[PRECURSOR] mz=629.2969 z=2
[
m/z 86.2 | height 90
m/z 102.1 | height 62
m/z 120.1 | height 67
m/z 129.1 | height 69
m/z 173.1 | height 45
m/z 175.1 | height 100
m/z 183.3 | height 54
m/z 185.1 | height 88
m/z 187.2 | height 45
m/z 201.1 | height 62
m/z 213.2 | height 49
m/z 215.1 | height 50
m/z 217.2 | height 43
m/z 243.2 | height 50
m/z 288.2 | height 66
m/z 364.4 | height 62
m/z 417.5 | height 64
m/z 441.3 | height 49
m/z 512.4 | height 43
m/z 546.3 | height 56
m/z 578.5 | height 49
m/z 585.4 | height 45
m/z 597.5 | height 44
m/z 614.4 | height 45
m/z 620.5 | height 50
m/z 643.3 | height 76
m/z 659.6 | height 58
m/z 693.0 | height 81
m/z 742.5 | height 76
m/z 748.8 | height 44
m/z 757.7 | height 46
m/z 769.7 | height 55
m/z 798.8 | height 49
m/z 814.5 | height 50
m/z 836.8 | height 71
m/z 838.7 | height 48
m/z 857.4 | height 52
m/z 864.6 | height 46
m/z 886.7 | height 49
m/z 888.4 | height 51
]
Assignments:
* 441.3 = y3
* 512.4 = y4
* 643.3 = y5
* 742.5 = y6
* 857.4 = y7
* 201.1 = b2
* 129.1 = y1-18
* 173.1 = a2
* 620.5 = parent-18^2+
* 120.1 = immonium F
Potential peptides:
#1 LSEADVMAFM[Oxidation]K (very high, 99%)
Modified residues: oxidation on M10
Precursor error: +0.9 ppm
Matched intensity: 26%
Cleavages seen: 6 of 10

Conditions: Source organism: Toxoplasma gondii. For digestion, trypsin was used. Tandem mass spectra were obtained on Orbitrap Eclipse. Expect fragment mass errors of up to 0.5 m/z.